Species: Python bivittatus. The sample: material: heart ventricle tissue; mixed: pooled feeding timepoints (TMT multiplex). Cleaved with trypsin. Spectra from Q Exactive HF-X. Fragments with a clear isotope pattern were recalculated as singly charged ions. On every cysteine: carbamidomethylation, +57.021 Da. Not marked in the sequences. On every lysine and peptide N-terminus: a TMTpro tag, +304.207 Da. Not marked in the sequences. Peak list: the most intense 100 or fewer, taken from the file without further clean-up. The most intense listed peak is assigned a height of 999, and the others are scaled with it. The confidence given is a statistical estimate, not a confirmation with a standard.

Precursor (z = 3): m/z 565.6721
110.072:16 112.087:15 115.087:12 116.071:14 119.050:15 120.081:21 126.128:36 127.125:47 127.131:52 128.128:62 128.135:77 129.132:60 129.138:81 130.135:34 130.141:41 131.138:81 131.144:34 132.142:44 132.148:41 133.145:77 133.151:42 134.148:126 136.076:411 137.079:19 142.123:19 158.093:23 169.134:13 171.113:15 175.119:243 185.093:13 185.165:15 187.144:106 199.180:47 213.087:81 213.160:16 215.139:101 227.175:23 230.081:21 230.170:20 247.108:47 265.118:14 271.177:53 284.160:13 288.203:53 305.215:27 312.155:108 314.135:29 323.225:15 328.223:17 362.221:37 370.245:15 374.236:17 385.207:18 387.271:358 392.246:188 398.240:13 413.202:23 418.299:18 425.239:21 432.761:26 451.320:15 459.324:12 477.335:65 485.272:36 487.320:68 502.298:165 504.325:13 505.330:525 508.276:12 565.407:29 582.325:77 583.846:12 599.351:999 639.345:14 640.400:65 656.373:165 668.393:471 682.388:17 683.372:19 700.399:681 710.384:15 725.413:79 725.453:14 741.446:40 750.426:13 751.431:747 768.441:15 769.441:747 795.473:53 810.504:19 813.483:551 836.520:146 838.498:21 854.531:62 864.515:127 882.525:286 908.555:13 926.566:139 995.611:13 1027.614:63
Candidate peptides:
1. SLYTLITPDVLR [high]
Chemical formula: C72[13C]7H132N16[15N]2O22
Calculated mass: 1693.9939 Da
Intensity explained: 91%
Cleavages seen: 11 of 11
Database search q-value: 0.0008
Protein: Complement C3 (C3, A0A9F2KVZ1)
Taxon: Python bivittatus
Residues whose order the peaks leave open: none
Annotated peaks: 175.119 y_1 | 288.203 y_2 | 387.271 y_3 | 502.298 y_4 | 599.351 y_5 | 700.399 y_6 | 813.483 y_7 | 926.566 y_8 | 1027.614 y_9 | 392.246 b_1 | 505.330 b_2 | 668.393 b_3 | 769.441 b_4 | 882.525 b_5 | 995.611 b_6 | 158.093 y_1-NH3 | 271.177 y_2-NH3 | 370.245 y_3-NH3 | 485.272 y_4-NH3 | 582.325 y_5-NH3 | 682.388 y_6-H2O | 683.372 y_6-NH3 | 795.473 y_7-H2O | 398.240 y_7-H2O^2 | 908.555 y_8-H2O | 487.320 b_2-H2O | 751.431 b_4-H2O | 864.515 b_5-H2O | 477.335 a_2 | 640.400 a_3 | 741.446 a_4 | 854.531 a_5 | 185.093 int(PD-CO) | 185.165 int(VL-CO) | 187.144 int(TL-CO) | 199.180 int(LI-CO) | 213.087 int(PD) | 213.160 int(VL) | 215.139 int(TL) | 227.175 int(LI) | 247.108 int(YT-H2O) | 265.118 int(YT) | 312.155 int(PDV) | 314.135 int(TPD) | 328.223 int(TLI) | 413.202 int(TPDV) | 425.239 int(PDVL) | 112.087 imm(R-NH3) | 136.076 imm(Y) | 305.215 cleaved tag | 126.128 reporter | 127.125 reporter | 127.131 reporter | 128.128 reporter | 128.135 reporter | 129.132 reporter | 129.138 reporter | 130.135 reporter | 130.141 reporter | 131.138 reporter | 131.144 reporter | 132.142 reporter | 132.148 reporter | 133.145 reporter | 133.151 reporter | 134.148 reporter | 137.079 imm(Y)+i